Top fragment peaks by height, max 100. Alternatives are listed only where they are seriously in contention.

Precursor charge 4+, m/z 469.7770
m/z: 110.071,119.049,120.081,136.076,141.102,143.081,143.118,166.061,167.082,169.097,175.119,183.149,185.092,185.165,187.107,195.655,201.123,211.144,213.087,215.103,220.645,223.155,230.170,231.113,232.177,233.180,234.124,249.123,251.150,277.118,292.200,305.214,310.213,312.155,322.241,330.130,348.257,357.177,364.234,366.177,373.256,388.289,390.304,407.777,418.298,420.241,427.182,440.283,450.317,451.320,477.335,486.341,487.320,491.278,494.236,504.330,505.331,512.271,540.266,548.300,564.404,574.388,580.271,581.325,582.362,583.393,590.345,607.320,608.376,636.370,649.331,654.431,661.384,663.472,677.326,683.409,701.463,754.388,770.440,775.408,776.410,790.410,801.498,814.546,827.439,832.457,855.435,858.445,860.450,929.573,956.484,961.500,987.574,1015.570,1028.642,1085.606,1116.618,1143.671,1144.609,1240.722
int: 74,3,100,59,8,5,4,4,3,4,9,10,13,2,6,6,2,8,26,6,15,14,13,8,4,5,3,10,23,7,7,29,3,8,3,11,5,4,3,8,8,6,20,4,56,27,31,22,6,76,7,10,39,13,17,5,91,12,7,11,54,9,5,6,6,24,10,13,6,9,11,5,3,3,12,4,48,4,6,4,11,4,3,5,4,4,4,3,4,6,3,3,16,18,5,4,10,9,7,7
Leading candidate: (tmtpro)-ISMPDVDLHIK(tmtpro)
Confidence: 50%
Could also be: (tmtpro)-ISMPDVDLHLK(tmtpro) 50%
Mass alone cannot separate the I and L versions.
Neutral mass: 1875.079 Da
Peak identities (first sequence): 451.320 = y1, 564.404 = y2, 701.463 = y3, 814.546 = y4, 407.777 = y4^2, 929.573 = y5, 1028.642 = y6, 1143.671 = y7, 1240.722 = y8, 418.298 = b1, 505.331 = b2, 636.370 = b3, 487.320 = b2-H2O, 390.304 = a1, 477.335 = a2, 608.376 = a3, 312.155 = int(PDV), 330.130 = int(DVD), 364.234 = int(LHI), 366.177 = int(DLH), 427.182 = int(PDVD), 540.266 = int(PDVDL), 677.326 = int(PDVDLH), 110.071 = immonium H, 305.214 = tag ion

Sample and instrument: In terms of species, the sample is from Rattus norvegicus. Sample conditions: material: hippocampus; time: young adult (8 weeks old at start); tmt mix: ethanol gavage and water gavage rats; fraction: 8. Digestion was done with trypsin. Which instrument? Q Exactive HF.